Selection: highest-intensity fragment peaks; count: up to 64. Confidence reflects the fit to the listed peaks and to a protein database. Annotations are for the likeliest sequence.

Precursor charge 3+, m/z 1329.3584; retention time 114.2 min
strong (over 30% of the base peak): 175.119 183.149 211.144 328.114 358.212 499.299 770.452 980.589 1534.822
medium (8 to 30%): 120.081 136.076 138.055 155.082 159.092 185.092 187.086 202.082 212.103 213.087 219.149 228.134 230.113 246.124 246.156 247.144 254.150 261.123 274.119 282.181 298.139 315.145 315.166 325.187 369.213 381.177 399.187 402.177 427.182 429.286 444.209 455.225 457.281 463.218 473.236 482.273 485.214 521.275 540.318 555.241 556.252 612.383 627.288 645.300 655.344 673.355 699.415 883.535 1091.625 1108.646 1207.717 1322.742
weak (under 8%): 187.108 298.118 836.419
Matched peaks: 120.08: immonium F, 136.08: immonium Y, 155.08: int. PG, 159.09: immonium W, 175.12: y1, 183.15: int. PI-CO, 185.09: int. PD-CO, 187.11: int. VS, 202.08: int. SN, 211.14: int. PI, 212.10: int. QT-H2O, 213.09: int. PD, 219.15: int. FV-CO, 228.13: int. NL, 230.11: int. QT, 246.12: a2, 246.16: y2, 247.14: int. FV, 254.15: int. PGV, 261.12: int. YP, 274.12: b2, 282.18: int. PIA, 315.15: int. WQ, 315.17: int. SNL, 325.19: int. VQP, 328.11: int. PDD, 358.21: int. PIF, 369.21: int. PIAS, 402.18: b3, 427.18: int. DVPD, 457.28: int. PIFV, 463.22: int. FVTD, 482.27: y5-NH3, 485.21: b4-H2O, 499.30: y5, 521.28: int. YPIF, 555.24: int. PDDVQ, 556.25: b5-H2O, 612.38: y6, 627.29: b6-H2O, 645.30: b6, 673.36: int. PIFVTD, 699.42: y7, 770.45: y8, 883.54: y9, 980.59: y10, 1091.63: y11-NH3, 1108.65: y11, 1207.72: y12, 1322.74: y13, 1534.82: y15
Best match: SWQTAASTVSASNLIYPIFVTDVPDDVQPIASLPGVAR
Posterior probability: 0.90
Modified residues: none
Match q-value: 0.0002
Source protein: Delta-aminolevulinic acid dehydratase (Alad, P10518)
Position in protein: 18-55
Organism: Mus musculus
Neutral mass: 3985.053 Da
Order taken from the database: S1-W2, T4-A6, S7-V23, P24-D25, P34-V36

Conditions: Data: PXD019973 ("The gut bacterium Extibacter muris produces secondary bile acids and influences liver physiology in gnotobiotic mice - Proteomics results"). Species sampled: Mus musculus. Recorded for this sample: material: liver. The protease used was trypsin. Instrument for these spectra: Q Exactive HF.